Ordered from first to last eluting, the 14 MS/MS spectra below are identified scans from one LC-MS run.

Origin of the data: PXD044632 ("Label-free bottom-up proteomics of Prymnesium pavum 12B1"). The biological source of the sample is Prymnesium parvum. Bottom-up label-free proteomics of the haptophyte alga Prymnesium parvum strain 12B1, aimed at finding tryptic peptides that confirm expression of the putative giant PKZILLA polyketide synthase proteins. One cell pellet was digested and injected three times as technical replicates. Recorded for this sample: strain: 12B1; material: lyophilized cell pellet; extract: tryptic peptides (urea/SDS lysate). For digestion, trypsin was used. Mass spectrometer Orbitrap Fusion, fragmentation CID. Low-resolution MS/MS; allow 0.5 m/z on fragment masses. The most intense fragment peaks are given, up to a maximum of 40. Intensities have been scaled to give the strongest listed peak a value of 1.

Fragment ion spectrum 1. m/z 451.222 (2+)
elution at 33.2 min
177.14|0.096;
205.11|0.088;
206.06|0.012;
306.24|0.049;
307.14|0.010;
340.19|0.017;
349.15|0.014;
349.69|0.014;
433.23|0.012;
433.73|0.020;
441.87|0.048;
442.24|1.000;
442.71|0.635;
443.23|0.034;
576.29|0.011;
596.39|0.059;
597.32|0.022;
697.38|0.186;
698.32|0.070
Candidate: GFTGTYGAK
Posterior probability: 0.90
Runners-up: n/a
Mods: none
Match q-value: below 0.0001
Protein's organism: Prymnesium parvum
Residues the ladder does not order: G1-F2, G4-K9
Matched peaks: a2 (177.14), b2 (205.11), b3 (306.24), precursor-H2O++ (442.24), y6 (596.39), y6 isotope (597.32), y7 (697.38), y7 isotope (698.32)

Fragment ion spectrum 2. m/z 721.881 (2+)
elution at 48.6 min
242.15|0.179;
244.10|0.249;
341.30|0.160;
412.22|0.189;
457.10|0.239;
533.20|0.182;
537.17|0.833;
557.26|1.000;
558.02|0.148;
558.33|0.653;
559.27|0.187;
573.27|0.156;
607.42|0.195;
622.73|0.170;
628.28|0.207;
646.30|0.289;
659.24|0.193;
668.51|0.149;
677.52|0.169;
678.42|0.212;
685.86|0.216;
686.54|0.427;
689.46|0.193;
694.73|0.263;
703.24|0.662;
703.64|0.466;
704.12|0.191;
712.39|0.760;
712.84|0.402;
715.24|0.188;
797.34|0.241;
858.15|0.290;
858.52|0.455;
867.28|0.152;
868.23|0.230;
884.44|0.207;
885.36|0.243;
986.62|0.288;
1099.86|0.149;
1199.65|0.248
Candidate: SGAQLKPDSAPFPK
Posterior probability: 0.99
Runners-up: n/a
Mods: none
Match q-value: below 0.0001
Protein's organism: Prymnesium parvum
Residues the ladder does not order: G2-L5, P7-D8, A10-F12, P13-K14
Matched peaks: y2 (244.10), b5 (457.10), a6 (557.26), y6-H2O (628.28), y6 (646.30), y13++ (678.42), precursor-H2O++ (712.39), b8 (797.34), y8 (858.52), b9-NH3 (867.28), b9 (884.44), y9 (986.62), b12 (1199.65)

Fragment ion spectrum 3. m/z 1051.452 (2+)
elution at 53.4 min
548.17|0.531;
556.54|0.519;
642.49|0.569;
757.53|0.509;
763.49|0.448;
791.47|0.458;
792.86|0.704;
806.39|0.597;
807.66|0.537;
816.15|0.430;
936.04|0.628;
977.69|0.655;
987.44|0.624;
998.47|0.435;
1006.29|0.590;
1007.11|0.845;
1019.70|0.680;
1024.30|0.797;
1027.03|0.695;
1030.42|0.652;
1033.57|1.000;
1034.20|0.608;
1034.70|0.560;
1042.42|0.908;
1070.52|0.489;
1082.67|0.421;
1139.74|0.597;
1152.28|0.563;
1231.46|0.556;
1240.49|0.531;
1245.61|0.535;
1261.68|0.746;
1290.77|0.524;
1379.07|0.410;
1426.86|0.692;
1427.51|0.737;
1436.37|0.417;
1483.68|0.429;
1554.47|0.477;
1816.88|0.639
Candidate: GETM(ox)IQGETDGSSYNNGGLR
Posterior probability: 0.90
Runners-up: n/a
Mods: oxidation on M4
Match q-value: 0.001
Protein's organism: Prymnesium parvum
Residues the ladder does not order: G1-I5, G7-E8, D10-R20
Matched peaks: b5 (548.17), precursor-H2O++ (1042.42), y11 (1139.74), y12 (1240.49), y14 (1426.86)

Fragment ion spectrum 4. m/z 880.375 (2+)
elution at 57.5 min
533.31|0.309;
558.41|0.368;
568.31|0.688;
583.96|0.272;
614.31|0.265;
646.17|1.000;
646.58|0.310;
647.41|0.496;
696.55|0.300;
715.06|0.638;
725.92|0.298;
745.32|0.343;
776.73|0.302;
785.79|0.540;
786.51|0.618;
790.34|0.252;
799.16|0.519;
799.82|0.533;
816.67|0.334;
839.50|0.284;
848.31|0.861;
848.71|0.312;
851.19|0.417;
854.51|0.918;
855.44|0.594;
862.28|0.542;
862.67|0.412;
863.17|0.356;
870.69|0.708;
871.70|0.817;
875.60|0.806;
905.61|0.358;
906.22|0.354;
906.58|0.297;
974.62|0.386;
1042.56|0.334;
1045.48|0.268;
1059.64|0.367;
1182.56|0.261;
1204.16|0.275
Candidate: (ac)-M(ox)DSGEHAVNDATGLER
Posterior probability: 0.90
Runners-up: n/a
Mods: acetylation on the N-terminus and oxidation on M1
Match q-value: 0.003
Residues the ladder does not order: M1-E5, N9-D10, A11-R16
Matched peaks: y6 (646.17), b6 (715.06), precursor-H2O++ (871.70), y8 (875.60), y9 (974.62), y10 (1045.48), y11 (1182.56)

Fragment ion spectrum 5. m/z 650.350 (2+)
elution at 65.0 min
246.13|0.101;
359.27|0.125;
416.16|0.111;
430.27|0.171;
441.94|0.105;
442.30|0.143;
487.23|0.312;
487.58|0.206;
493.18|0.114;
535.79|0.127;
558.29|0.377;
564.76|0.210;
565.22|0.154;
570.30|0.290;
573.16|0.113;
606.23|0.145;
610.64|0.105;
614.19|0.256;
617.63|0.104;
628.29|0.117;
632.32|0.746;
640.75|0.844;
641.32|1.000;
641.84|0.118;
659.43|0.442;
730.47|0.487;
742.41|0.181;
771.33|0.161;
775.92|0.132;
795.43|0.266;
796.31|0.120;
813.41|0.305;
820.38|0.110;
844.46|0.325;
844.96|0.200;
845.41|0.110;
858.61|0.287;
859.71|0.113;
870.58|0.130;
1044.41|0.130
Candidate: AALDAGAATAGALAR
Posterior probability: 0.99
Runners-up: n/a
Mods: none
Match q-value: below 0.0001
Protein's organism: Prymnesium parvum
Residues the ladder does not order: A1-A5, G6-A7, A14-R15
Matched peaks: y2 (246.13), y3 (359.27), y4 (430.27), b5 (442.30), y5 (487.23), y6 (558.29), b7 (570.30), y7 (659.43), y8 (730.47), b9 (742.41), b10-H2O (795.43), b10-H2O isotope (796.31), b10 (813.41), y10 (858.61), y10 isotope (859.71), b11 (870.58)

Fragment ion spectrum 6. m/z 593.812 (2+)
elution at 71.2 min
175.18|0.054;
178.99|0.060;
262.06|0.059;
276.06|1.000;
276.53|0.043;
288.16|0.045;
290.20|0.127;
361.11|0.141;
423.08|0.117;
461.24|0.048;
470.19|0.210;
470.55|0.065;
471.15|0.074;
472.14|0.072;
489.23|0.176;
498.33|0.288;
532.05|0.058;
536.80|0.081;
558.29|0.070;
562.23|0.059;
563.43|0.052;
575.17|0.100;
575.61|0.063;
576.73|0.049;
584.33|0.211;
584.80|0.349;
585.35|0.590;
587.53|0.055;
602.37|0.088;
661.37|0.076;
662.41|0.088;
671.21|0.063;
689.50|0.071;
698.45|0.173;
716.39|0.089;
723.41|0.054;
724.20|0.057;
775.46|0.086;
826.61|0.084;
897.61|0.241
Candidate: C(cam)EAQLSPLLR
Posterior probability: 0.99
Runners-up: n/a
Mods: carbamidomethylation on C1
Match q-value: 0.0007
Protein's organism: Prymnesium parvum
Residues the ladder does not order: C1-E2, P7-L8
Matched peaks: y1 (175.18), a2 (262.06), y2 (288.16), b2 (290.20), b3 (361.11), a4 (461.24), b4 (489.23), y4 (498.33), b5-H2O (584.33), precursor-H2O++ (584.80), b5 (602.37), a6 (661.37), b6-H2O (671.21), b6 (689.50), y6 (698.45), y7 (826.61), y8 (897.61)

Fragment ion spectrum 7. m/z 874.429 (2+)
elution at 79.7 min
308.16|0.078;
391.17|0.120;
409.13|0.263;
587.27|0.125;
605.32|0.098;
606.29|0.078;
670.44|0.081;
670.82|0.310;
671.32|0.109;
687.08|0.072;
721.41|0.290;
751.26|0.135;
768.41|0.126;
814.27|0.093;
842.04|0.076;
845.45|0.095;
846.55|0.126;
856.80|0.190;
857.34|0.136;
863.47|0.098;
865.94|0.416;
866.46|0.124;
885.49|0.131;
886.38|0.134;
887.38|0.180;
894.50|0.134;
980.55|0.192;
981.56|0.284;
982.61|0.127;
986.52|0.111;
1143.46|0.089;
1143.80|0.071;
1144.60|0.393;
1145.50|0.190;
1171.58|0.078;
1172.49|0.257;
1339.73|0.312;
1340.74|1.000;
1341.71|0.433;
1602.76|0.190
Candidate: SGYTPVYSSSSC(cam)VLIK
Posterior probability: 0.90
Runners-up: n/a
Mods: carbamidomethylation on C12
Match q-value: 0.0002
Protein's organism: Prymnesium parvum
Residues the ladder does not order: S1-Y3, P5-V6, S8-K16
Matched peaks: b3 (308.16), b4-H2O (391.17), b4 (409.13), b6-H2O (587.27), b6 (605.32), y12++ (670.82), b7 (768.41), y9 (980.55), y10 (1143.46), y12 (1339.73)

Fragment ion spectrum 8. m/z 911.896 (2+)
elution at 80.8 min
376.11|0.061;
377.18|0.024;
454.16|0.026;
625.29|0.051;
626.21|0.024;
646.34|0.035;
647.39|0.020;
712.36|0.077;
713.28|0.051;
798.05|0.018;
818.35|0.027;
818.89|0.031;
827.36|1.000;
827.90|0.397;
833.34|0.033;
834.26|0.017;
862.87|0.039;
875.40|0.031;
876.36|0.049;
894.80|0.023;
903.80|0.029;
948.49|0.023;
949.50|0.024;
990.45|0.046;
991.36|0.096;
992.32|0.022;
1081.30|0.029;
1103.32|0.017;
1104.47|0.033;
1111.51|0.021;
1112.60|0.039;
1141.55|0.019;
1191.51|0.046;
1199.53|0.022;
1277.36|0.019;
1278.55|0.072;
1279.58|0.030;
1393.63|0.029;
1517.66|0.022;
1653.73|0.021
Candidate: VAPYDSSLDYSGNFC(cam)K
Posterior probability: 0.90
Runners-up: n/a
Mods: carbamidomethylation on C15
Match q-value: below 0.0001
Protein's organism: Prymnesium parvum
Residues the ladder does not order: V1-L8, G12-N13, F14-K16
Matched peaks: y3 (454.16), y5 (625.29), y5 isotope (626.21), y6 (712.36), b8 (833.34), b8 isotope (834.26), y7 (875.40), b9 (948.49), y8 (990.45), b10 (1111.51)

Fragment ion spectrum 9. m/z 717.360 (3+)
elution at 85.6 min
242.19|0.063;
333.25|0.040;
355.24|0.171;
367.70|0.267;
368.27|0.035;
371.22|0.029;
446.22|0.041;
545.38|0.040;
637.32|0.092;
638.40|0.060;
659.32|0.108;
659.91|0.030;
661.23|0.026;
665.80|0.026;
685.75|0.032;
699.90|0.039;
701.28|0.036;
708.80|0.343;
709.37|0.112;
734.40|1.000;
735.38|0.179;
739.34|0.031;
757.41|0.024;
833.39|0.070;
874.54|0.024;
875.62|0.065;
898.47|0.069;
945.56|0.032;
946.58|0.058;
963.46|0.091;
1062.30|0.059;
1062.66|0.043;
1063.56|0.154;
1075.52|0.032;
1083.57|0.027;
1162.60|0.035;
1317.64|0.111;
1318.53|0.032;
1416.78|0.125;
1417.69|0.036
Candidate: LQIPGETYTDAQVPPTTYR
Posterior probability: 0.90
Runners-up: n/a
Mods: none
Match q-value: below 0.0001
Protein's organism: Prymnesium parvum
Residues the ladder does not order: L1-Q2, P4-E6, Y8-Q12, P15-R19
Matched peaks: b2 (242.19), b3 (355.24), y6++ (367.70), y5 (637.32), b6 (638.40), b12++ (659.32), b13-H2O++ (699.90), b13++ (708.80), y6 (734.40), y6 isotope (735.38), b7 (739.34), y7 (833.39), a8 (874.54), b12 (1317.64), b12 isotope (1318.53), b13 (1416.78), b13 isotope (1417.69)

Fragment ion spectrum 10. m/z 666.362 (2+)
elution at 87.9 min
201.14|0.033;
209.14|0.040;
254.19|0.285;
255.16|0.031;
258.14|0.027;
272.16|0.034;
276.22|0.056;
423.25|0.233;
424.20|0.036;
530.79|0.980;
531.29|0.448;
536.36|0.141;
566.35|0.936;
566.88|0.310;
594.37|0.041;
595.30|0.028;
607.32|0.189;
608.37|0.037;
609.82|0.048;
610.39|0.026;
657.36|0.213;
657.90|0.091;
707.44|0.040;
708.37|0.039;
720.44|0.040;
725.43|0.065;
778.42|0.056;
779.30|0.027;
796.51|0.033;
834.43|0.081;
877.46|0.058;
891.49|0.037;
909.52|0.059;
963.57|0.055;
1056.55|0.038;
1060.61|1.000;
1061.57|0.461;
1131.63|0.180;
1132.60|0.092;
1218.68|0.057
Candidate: LSAPENIALFEK
Posterior probability: 0.99
Runners-up: n/a
Mods: none
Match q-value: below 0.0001
Protein's organism: Prymnesium parvum
Residues the ladder does not order: E11-K12
Matched peaks: b2 (201.14), b3-H2O (254.19), y2-H2O (258.14), b3 (272.16), y2 (276.22), y3 (423.25), y3 isotope (424.20), y9++ (530.79), y4 (536.36), y10++ (566.35), b6-H2O (594.37), y5 (607.32), y5 isotope (608.37), y11++ (609.82), precursor-H2O++ (657.36), b7-H2O (707.44), y6 (720.44), b7 (725.43), b8-H2O (778.42), b8-H2O isotope (779.30), b8 (796.51), y7 (834.43), b9-H2O (891.49), b9 (909.52), y8 (963.57), b10 (1056.55), y9 (1060.61), y9 isotope (1061.57), y10 (1131.63), y10 isotope (1132.60), y11 (1218.68)

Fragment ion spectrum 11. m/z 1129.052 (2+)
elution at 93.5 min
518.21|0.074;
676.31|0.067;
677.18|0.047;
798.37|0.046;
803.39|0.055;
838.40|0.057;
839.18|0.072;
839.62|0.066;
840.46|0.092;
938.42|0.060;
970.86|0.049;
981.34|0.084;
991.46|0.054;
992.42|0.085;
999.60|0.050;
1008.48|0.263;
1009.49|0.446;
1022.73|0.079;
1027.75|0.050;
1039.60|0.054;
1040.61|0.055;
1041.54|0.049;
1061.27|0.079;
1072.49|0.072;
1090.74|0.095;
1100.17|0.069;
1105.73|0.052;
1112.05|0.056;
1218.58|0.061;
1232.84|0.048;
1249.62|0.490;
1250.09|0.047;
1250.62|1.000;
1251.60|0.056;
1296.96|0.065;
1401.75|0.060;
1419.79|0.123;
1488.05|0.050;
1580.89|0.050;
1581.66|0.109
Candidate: FLM(ox)QAAC(cam)GIPLTVYGTGGQTR
Posterior probability: 0.90
Runners-up: n/a
Mods: oxidation on M3 and carbamidomethylation on C7
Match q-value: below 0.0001
Protein's organism: Prymnesium parvum
Residues the ladder does not order: F1-C7, G8-I9, P10-L11, V13-Y14, G15-R21
Matched peaks: y7 (676.31), b7 (838.40), y9 (938.42), b9-NH3 (991.46), b9 (1008.48), y10 (1039.60), b11 (1218.58), y12 (1249.62), y14 (1419.79), b14 (1581.66)

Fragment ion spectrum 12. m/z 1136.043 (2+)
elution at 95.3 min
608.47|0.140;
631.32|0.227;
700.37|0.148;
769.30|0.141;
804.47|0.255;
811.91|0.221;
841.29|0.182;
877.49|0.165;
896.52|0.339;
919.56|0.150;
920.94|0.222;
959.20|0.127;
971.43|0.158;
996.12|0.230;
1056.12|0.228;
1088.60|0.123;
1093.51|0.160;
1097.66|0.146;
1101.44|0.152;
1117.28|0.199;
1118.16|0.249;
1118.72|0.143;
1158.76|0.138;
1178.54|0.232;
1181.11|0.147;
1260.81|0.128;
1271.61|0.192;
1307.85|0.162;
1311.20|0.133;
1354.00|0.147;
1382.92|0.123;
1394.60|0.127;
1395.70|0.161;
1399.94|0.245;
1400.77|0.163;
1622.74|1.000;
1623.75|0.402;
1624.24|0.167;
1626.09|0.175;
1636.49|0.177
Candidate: FLTTGEPMSEGGLM(ox)GTLVDTAK
Posterior probability: 0.90
Runners-up: n/a
Mods: oxidation on M14
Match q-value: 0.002
Protein's organism: Prymnesium parvum
Residues the ladder does not order: F1-E6, P7-M8, G11-M14, G15-K22
Matched peaks: b6-H2O (631.32), y8 (804.47), y16++ (811.91), b8 (877.49), b10 (1093.51), y12 (1178.54), y13 (1307.85), y14 (1394.60), y16 (1622.74), y16 isotope (1623.75)

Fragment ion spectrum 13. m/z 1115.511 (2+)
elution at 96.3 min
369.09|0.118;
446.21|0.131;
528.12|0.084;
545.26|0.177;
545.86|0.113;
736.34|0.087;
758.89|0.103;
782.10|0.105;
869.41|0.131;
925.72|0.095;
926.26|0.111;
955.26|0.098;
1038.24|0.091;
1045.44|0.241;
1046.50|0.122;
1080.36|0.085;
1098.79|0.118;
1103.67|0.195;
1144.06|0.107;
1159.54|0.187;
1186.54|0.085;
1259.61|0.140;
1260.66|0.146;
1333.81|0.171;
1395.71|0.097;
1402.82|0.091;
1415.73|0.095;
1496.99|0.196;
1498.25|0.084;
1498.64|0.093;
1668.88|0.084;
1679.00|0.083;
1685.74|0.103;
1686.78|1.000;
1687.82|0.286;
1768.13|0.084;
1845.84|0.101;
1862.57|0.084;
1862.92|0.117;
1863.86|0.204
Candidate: TDNDVPDTLTLNDFDANPPR
Posterior probability: 0.90
Runners-up: n/a
Mods: none
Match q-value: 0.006
Protein's organism: Prymnesium parvum
Residues the ladder does not order: T1-D4, P6-L9, T10-L11, N12-N17, P18-R20
Matched peaks: y3 (369.09), b4 (446.21), b5-NH3 (528.12), b5 (545.26), y9 (1045.44), y9 isotope (1046.50), y11 (1259.61), y15 (1685.74)

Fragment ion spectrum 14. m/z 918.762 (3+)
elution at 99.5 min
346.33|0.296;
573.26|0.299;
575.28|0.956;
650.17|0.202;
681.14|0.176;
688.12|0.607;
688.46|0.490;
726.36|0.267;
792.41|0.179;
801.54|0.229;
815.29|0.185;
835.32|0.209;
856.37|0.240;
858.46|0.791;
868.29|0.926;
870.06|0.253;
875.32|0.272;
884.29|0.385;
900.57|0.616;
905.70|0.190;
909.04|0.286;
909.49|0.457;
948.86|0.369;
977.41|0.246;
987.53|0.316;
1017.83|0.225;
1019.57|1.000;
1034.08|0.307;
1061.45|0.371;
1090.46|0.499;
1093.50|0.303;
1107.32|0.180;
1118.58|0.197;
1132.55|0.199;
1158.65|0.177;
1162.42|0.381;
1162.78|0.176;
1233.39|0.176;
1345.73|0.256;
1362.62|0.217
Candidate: VAMVHPIAVTPC(cam)NMDMEGLINDGNR
Posterior probability: 0.90
Runners-up: n/a
Mods: carbamidomethylation on C12
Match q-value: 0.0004
Protein's organism: Prymnesium parvum
Residues the ladder does not order: V1-T10, P11-D15, N21-D22, G23-R25
Matched peaks: y3 (346.33), y5 (575.28), y6 (688.46), y7 (801.54), y8 (858.46), y15++ (868.29), b16++ (884.29), b9-H2O (900.57), b17++ (948.86), b18++ (977.41), y9 (987.53), b10 (1019.57), b19++ (1034.08), b20++ (1090.46), y10 (1118.58), b23++ or y11 (1233.39)